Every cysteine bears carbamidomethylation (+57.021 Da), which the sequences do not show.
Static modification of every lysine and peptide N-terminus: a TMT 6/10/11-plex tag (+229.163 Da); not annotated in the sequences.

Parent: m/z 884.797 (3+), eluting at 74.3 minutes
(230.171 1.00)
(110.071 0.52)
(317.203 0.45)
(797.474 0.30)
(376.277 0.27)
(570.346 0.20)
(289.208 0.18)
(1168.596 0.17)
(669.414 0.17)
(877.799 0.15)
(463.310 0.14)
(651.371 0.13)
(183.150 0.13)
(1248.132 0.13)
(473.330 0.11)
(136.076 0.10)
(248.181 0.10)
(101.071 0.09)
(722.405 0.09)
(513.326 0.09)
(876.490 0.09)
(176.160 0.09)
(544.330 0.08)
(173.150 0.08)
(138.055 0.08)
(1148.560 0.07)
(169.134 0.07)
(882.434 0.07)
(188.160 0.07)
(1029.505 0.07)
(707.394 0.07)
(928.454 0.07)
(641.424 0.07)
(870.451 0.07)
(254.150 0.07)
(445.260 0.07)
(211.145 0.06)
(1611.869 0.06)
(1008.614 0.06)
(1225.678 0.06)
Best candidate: SPVGVQPILNEHTFCAGMSK plus a sodium ion in place of a proton (+21.982 Da), site not determined
Assignment confidence: good
Neutral mass: 2651.369 Da
Identified fragments:
ion	m/z
cleaved tag	230.171
imm. H	110.071
b1	317.203
b6	797.474
y1	376.277
b4	570.346
a1	289.208
y19(2+)	1168.596
b5	669.414
y2	463.310
y4	651.371
PI-CO internal	183.150
imm. Q	101.071
y5	722.405
b3	513.326
y6	882.434
y7	1029.505
y14(2+)	928.454
a5	641.424
PVG internal	254.150
PI internal	211.145

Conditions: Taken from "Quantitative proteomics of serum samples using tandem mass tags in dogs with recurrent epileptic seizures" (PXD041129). This sample is of Canis lupus origin. The sample: material: serum. Peptides were generated by digestion with trypsin. The instrument used was Q Exactive.